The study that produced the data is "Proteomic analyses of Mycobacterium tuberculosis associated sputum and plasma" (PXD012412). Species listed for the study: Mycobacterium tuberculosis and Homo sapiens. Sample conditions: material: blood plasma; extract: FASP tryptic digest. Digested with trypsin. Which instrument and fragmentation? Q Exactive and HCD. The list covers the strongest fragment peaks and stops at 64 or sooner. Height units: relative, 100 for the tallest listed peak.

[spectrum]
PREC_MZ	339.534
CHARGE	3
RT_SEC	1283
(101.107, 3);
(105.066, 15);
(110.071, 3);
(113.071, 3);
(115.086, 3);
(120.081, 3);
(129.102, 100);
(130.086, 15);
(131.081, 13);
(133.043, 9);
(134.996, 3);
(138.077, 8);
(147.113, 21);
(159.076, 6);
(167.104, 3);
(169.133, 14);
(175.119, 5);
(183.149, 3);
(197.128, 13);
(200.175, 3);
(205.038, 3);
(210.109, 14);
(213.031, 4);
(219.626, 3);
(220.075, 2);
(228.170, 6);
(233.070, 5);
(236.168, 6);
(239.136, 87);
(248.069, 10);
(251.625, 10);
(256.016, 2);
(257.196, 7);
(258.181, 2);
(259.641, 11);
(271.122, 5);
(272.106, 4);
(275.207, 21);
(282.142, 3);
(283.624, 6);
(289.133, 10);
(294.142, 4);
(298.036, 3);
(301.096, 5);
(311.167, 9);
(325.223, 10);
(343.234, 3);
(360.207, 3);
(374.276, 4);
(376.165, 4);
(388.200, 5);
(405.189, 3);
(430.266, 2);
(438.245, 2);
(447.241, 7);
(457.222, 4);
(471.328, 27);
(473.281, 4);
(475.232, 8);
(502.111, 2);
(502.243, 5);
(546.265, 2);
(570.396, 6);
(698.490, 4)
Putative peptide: ASC[+57.0215]KVPVKK
Match probability: 99%
Modified residues: carbamidomethylation on C3 | Theoretical neutral mass: 1015.5848 Da | Intensity explained: 48% | Backbone bonds with an ion: 8 of 8 | Protein: Beta-2-glycoprotein 1 (APOH, P02749) | Location: 262-270 | Neutral mass: 1015.580 Da | Order taken from the database: none
Fragment matches:
| m/z | ion |
|---|---|
| 147.113 | y(1) +K |
| 275.207 | y(2) +K |
| 374.276 | y(3) +V |
| 471.328 | y(4) +P |
| 236.168 | y(4)^2+ |
| 570.396 | y(5) +V |
| 698.490 | y(6) +K |
| 473.281 | y(8)^2+ +SC[+57.0215] |
| 159.076 | b(2) +AS |
| 546.265 | b(5) +C[+57.0215]KV |
| 129.102 | y(1)-18 |
| 130.086 | y(1)-17 |
| 257.196 | y(2)-18 |
| 258.181 | y(2)-17 |
| 301.096 | b(3)-18 |
| 131.081 | a(2) |
| 325.223 | int(KVP) |
| 376.165 | int(SC[+57.0215]K) |
| 388.200 | int(C[+57.0215]KV) |
| 475.232 | int(SC[+57.0215]KV) |
| 101.107 | Imm-K |
| 133.043 | Imm-C(cam) |